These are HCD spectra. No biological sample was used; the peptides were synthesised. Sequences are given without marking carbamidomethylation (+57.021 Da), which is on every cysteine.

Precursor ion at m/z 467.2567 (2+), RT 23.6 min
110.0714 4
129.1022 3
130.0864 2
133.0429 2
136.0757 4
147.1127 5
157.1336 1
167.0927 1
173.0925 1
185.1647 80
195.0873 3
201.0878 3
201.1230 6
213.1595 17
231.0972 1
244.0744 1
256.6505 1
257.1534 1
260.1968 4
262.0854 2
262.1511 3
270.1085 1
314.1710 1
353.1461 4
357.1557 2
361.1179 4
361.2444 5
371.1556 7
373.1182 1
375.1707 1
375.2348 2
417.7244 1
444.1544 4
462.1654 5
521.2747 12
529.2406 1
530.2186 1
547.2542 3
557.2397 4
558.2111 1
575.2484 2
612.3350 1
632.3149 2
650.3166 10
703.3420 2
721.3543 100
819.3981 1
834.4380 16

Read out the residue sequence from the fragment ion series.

In neutral form, the 2+ precursor at m/z 467.2567 has a mass of 932.499 Da.

y ions in order from the C-terminus, measured from water plus a proton (19.018):
y1 147.1127: +128.0949 = K
y2 260.1968: +113.0841 = L/I
y3 361.2444: +101.0476 = T
y4 521.2747: +160.0303 = C(+57.02)
y5 650.3166: +129.0419 = E
y6 721.3543: +71.0377 = A
y7 834.4380: +113.0837 = L/I
MH+ exceeds the last y ion by 99.07, corresponding to V

The peptide comes out as VIAECTLK, calculated mass 932.500 Da. Caveat: nothing in these steps tells L from I.

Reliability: very high
Peak labels: 147.1127 -> y1; 260.1968 -> y2; 361.2444 -> y3; 521.2747 -> y4; 650.3166 -> y5; 721.3543 -> y6; 834.4380 -> y7; 417.7244 -> y7²⁺; 213.1595 -> b2; 129.1022 -> y1-H2O; 130.0864 -> y1-NH3; 703.3420 -> y6-H2O; 185.1647 -> a2; 173.0925 -> internal AE-CO; 201.0878 -> internal AE; 244.0744 -> internal CT-H2O; 262.0854 -> internal CT; 314.1710 -> internal IAE; 357.1557 -> internal CTL-H2O; 361.1179 -> internal AEC; 375.1707 -> internal CTL; 462.1654 -> internal AECT; 133.0429 -> C(cam) immonium